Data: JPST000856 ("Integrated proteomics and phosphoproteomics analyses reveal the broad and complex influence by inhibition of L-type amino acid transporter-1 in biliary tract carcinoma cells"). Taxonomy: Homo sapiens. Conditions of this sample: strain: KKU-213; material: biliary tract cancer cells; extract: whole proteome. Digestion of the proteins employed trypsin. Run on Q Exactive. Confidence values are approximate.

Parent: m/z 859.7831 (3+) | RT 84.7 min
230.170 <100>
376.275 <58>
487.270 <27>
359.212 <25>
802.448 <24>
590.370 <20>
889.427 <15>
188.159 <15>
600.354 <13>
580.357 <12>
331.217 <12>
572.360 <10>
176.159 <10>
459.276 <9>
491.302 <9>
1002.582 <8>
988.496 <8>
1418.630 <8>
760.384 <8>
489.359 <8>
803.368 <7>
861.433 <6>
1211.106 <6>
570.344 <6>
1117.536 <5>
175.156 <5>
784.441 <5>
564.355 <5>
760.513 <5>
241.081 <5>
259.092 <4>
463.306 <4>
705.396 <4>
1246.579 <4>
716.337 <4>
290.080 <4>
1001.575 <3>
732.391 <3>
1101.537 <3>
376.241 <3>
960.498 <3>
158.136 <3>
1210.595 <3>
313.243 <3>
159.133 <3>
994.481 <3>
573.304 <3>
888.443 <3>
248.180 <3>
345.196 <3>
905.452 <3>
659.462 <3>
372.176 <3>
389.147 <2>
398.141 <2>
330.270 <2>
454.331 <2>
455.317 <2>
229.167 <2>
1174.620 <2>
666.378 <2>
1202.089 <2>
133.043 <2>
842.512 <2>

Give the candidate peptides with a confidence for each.
(tmt)-EQIC(cam)EVEEGDK(tmt)PDVDK(tmt) - 99%

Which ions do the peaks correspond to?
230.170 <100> whole tag
376.275 <58> y1+
487.270 <27> b2+
359.212 <25> b1+
802.448 <24> y5+
590.370 <20> y3+
889.427 <15> b5+
188.159 <15> unknown
600.354 <13> b3+
580.357 <12> y6++
331.217 <12> a1+
572.360 <10> a3+
176.159 <10> unknown
459.276 <9> a2+
491.302 <9> y2+
1002.582 <8> unknown
988.496 <8> b6+
1418.630 <8> b10+
760.384 <8> b4+
489.359 <8> unknown
803.368 <7> unknown
861.433 <6> a5+
1211.106 <6> unknown
570.344 <6> internal DK(tmt)P
1117.536 <5> b7+
175.156 <5> unknown
784.441 <5> y5-H2O+
564.355 <5> unknown
760.513 <5> unknown
241.081 <5> internal EE-H2O
259.092 <4> internal EE
463.306 <4> unknown
705.396 <4> y4+
1246.579 <4> b8+
716.337 <4> unknown
290.080 <4> internal C(cam)E
1001.575 <3> unknown
732.391 <3> a4+
1101.537 <3> b15++
376.241 <3> unknown
960.498 <3> a6+
158.136 <3> unknown
1210.595 <3> unknown
313.243 <3> unknown
159.133 <3> unknown
994.481 <3> b13++
573.304 <3> unknown
888.443 <3> b11++
248.180 <3> unknown
345.196 <3> unknown
905.452 <3> unknown
659.462 <3> unknown
372.176 <3> unknown
389.147 <2> internal C(cam)EV
398.141 <2> unknown
330.270 <2> unknown
454.331 <2> unknown
455.317 <2> internal K(tmt)P
229.167 <2> unknown
1174.620 <2> unknown
666.378 <2> y8++
1202.089 <2> unknown
133.043 <2> immonium C(cam)
842.512 <2> unknown

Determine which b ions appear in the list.
b1, b2, b3, b4, b5, b6, b7, b8, b10, b11, b13 and b15.